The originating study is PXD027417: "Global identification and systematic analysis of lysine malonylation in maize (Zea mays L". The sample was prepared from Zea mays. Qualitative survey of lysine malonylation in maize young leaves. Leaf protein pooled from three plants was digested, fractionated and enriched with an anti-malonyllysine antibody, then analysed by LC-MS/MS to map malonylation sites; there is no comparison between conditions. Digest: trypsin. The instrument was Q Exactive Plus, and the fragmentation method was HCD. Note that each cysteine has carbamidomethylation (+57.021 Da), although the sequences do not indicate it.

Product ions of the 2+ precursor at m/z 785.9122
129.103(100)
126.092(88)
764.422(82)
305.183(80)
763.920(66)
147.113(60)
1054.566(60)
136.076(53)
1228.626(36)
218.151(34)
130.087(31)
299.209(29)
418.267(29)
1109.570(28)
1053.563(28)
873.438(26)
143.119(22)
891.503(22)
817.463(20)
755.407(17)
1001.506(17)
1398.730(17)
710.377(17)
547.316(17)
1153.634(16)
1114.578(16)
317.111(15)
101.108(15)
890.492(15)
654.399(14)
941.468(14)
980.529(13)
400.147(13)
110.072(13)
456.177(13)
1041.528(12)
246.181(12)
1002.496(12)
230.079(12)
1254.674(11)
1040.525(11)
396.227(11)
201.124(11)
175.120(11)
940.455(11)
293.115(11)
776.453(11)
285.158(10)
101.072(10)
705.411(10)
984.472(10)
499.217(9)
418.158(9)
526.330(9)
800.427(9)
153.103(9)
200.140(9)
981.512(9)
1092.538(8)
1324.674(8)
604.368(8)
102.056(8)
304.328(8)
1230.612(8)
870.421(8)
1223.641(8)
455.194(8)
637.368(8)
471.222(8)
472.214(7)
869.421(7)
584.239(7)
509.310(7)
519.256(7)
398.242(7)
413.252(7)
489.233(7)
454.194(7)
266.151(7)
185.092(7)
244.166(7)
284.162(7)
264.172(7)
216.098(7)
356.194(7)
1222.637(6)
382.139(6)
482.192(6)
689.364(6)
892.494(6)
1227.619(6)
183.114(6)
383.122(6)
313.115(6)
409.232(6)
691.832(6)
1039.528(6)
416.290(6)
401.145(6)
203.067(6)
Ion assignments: 147.11 -> y1 | 218.15 -> y2 | 305.18 -> y3 | 418.27 -> y4 | 547.32 -> y5 | 710.38 -> y6 | 873.44 -> y7 | 1001.51 -> y8 | 1114.58 -> y9 | 1228.63 -> y10 | 129.10 -> y1-H2O | 130.09 -> y1-NH3 | 200.14 -> y2-H2O | 201.12 -> y2-NH3 | 984.47 -> y8-NH3 | 101.11 -> a1 | 356.19 -> int NLQ | 455.19 -> int QYY | 456.18 -> int YYE | 519.26 -> int NLQY | 584.24 -> int QYYE | 101.07 -> immonium Q | 102.06 -> immonium E | 136.08 -> immonium Y | 1002.50 -> y8 isotope
Candidates: {"KK(+86.00)NLQYYEISAK": "65%", "K(+86.00)KNLQYYEISAK": "35%"}
Same sequence; the site is what is uncertain.
Measured neutral mass: 1569.810 Da